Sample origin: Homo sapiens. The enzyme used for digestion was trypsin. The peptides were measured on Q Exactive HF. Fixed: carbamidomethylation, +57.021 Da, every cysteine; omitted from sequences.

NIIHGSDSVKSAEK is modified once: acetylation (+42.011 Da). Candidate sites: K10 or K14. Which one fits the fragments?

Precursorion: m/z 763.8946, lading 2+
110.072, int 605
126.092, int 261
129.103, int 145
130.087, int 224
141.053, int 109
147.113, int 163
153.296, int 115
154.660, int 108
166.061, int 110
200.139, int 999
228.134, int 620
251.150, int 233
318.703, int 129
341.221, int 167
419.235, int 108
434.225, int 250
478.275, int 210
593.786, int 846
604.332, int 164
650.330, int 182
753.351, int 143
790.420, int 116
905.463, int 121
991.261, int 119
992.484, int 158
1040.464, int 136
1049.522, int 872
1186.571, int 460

y(1) at 147.113 and y(4) at 434.225 can be matched with the modification on K10, but not with it on K14. Answer: K10 (NIIHGSDSVK(+42.01)SAEK).

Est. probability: 0.99
Peaks accounted for: 110.072 = immonium H, 126.092 = immonium K(ac)-NH3, 129.103 = y(1)-H2O, 130.087 = y(1)-NH3, 147.113 = y(1), 200.139 = a(2), 228.134 = b(2), 251.150 = internal IH, 341.221 = b(3), 434.225 = y(4), 478.275 = b(4), 593.786 = y(11) 2+, 604.332 = y(5), 650.330 = y(12) 2+, 790.420 = y(7), 905.463 = y(8), 992.484 = y(9), 1049.522 = y(10), 1186.571 = y(11)